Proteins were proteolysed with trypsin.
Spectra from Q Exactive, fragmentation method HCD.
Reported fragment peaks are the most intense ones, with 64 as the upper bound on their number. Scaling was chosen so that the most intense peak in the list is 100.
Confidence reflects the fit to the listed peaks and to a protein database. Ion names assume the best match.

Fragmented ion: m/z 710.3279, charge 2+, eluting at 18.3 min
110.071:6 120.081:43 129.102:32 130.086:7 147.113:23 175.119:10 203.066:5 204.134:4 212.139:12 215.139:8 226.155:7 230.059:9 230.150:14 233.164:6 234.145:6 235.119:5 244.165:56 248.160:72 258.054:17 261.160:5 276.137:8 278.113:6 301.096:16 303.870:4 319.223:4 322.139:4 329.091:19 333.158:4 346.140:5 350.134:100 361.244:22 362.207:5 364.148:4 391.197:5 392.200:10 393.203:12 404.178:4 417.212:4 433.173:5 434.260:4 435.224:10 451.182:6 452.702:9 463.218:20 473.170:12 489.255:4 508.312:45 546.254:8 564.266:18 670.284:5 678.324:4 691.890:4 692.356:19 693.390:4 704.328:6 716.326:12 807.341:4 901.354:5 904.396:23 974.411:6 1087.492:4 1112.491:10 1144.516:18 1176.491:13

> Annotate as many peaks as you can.
244.17 (y2), 129.10 (y1-18), 147.11 (y1), 1144.52 (y10), 1176.49 (b10), 716.33 (y6), 212.14 (b2-64), 1112.49 (b10-64), 276.14 (b2), 226.16 (y2-18), 130.09 (y1-17), 974.41 (y8), 704.33 (b6), 333.16 (b3), 678.32 (prec-64^2), 1087.49 (y9)

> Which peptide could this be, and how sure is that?
M[+15.9949]KGLEEPEMDPK
Conf.: secure, 99%

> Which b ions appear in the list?
b2, b3, b6 and b10.